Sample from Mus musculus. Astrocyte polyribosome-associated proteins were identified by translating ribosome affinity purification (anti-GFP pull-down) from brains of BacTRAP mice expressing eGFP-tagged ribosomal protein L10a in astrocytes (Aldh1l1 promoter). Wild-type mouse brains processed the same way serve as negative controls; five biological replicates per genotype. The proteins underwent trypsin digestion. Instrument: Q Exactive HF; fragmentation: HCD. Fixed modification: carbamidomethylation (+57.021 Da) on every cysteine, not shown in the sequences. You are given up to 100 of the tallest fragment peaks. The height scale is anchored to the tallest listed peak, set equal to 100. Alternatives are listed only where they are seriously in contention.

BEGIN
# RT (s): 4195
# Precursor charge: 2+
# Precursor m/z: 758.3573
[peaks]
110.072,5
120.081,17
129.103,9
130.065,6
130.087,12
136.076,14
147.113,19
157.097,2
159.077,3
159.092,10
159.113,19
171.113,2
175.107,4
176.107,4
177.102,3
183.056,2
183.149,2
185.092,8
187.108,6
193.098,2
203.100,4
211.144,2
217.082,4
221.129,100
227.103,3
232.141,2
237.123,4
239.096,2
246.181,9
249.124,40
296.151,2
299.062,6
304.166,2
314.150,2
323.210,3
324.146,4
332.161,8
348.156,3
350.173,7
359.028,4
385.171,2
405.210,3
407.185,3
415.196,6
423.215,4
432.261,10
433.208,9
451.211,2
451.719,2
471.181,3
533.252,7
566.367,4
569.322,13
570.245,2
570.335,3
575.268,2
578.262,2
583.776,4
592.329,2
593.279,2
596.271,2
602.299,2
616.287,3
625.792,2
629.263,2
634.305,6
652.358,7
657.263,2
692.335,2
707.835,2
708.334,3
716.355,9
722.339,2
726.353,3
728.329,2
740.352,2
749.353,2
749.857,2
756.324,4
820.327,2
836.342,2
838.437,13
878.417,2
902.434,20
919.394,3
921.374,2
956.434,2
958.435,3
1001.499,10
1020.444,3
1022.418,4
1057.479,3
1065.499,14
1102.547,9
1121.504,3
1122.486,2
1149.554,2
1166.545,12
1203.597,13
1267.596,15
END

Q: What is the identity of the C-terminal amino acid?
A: Lysine (K)

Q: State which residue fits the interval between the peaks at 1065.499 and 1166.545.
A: The observed gap, 101.046, agrees with the residue mass of threonine (T), 101.048.

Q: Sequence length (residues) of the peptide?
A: Number of residues: 11.

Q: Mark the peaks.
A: 147.11 is y1, 246.18 is y2, 432.26 is y3, 569.32 is y4, 716.36 is y5, 902.43 is y6, 451.72 is y6²⁺, 1065.50 is y7, 533.25 is y7²⁺, 1166.55 is y8, 583.78 is y8²⁺, 1267.60 is y9, 634.31 is y9²⁺, 707.84 is y10²⁺, 249.12 is b2, 350.17 is b3, 129.10 is y1-H2O, 130.09 is y1-NH3, 652.36 is y5-CH4SO, 838.44 is y6-CH4SO, 1001.50 is y7-CH4SO, 1102.55 is y8-CH4SO, 575.27 is y8-NH3²⁺, 1203.60 is y9-CH4SO, 602.30 is y9-CH4SO²⁺, 625.79 is y9-NH3²⁺, 332.16 is b3-H2O, 433.21 is b4-H2O, 596.27 is b5-H2O, 221.13 is a2, 749.35 is precursor-H2O²⁺, 296.15 is int. HW-CO, 324.15 is int. HW, 423.22 is int. HWV, 471.18 is int. WM(ox)H, 657.26 is int. WM(ox)HW, 110.07 is H immonium, 120.08 is F immonium, 136.08 is Y immonium, 159.09 is W immonium, 708.33 is y10²⁺ isotope, 749.86 is precursor-H2O²⁺ isotope

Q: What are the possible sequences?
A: {"TFTTYWM(ox)HWVK": 0.99}